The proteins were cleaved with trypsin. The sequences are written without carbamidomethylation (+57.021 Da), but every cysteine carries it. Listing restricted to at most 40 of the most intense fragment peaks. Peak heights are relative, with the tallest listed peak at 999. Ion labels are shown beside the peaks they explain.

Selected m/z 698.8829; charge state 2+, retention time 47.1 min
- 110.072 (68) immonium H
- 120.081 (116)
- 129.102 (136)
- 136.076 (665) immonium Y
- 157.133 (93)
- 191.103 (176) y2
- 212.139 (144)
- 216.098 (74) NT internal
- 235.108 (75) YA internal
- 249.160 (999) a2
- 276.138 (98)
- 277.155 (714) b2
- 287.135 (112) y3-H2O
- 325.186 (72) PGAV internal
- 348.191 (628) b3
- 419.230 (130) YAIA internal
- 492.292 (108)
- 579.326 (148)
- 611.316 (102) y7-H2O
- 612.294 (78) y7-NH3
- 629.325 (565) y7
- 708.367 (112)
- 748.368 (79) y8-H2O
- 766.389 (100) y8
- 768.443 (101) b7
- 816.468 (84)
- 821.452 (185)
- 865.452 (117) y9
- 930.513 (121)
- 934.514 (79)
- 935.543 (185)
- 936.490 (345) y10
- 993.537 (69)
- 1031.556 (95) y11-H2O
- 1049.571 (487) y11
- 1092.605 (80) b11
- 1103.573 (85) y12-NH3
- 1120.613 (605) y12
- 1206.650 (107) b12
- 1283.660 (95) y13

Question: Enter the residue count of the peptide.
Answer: 14 residues long.

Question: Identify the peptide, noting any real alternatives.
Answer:
#1 IYAIAVHPGAVNTA - secure

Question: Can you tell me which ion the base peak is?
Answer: The signal at m/z 249.160 is annotated a2: the first 2 residues (IY), charge 1+, minus CO.

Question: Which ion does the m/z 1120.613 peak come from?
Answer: m/z 1120.613 = y12; the last 12 residues (AIAVHPGAVNTA), charge 1+.

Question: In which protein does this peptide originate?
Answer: Uncharacterized protein (SMACR_03183, A0A8S8ZYU0), residues 221 to 234.

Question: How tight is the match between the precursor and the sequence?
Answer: Calculation gives m/z 698.8828, hence an error of +0.1 ppm.